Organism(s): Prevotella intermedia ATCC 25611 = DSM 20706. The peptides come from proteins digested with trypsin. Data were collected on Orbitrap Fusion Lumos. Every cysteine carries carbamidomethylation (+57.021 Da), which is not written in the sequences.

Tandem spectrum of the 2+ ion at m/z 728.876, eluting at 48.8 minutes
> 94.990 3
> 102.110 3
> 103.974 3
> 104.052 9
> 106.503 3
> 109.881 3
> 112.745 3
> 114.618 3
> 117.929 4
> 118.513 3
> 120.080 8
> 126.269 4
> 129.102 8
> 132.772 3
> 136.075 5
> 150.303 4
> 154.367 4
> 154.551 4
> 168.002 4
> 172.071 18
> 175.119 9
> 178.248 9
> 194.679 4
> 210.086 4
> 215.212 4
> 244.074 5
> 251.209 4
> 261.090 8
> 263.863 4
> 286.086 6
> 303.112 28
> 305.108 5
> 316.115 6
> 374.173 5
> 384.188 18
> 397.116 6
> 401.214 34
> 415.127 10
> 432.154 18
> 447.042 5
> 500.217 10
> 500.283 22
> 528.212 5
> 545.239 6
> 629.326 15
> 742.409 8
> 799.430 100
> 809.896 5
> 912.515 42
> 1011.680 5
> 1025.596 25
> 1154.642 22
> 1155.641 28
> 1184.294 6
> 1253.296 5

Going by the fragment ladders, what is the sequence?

For precursor m/z 728.876 and charge 2+: neutral mass 1455.737 Da.

y ladder from the C-terminus, baseline water + proton = 19.018:
y1 175.119: +156.101 = R
y3 401.214: +226.095 = a gap that could be E + P
y4 500.283: +99.069 = V
y5 629.326: +129.043 = E
y6 742.409: +113.083 = L/I
y7 799.430: +57.021 = G
y8 912.515: +113.085 = L/I
y9 1025.596: +113.081 = L/I
y10 1154.642: +129.046 = E
Delta (MH+ - last y): 302.10 = residues not identified by this step

Beginning at a proton (1.007), read the b ions from the N-terminus:
b2 172.071: +171.064 = a gap that could be G + N
b3 303.112: +131.041 = M
b4 432.154: +129.042 = E
b5 545.239: +113.085 = L/I

Result: <gap 171.064>MELLGLEV<gap 226.095>R, incomplete where a mass is shown. Read L as L or I.

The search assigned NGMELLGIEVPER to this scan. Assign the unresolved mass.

171.064: NG, 171.064 by calculation
226.095: PE, 226.095 by calculation
Peptide mass: 1455.739 Da (calculated).

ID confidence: 99%
Fragment assignments: y7 (799.430) | y8 (912.515) | y3 (401.214) | b3 (303.112) | y10 M+1 (1155.641) | y9 (1025.596) | y4 (500.283) | y10 (1154.642) | b4 (432.154) | b2 (172.071) | y3-NH3 (384.188) | y5 (629.326) | b4-NH3 (415.127) | imm M (104.052) | y1 (175.119) | y6 (742.409) | int(ME) (261.090) | b5 (545.239) | b3-NH3 (286.086) | int(MEL) (374.173) | b5-NH3 (528.212)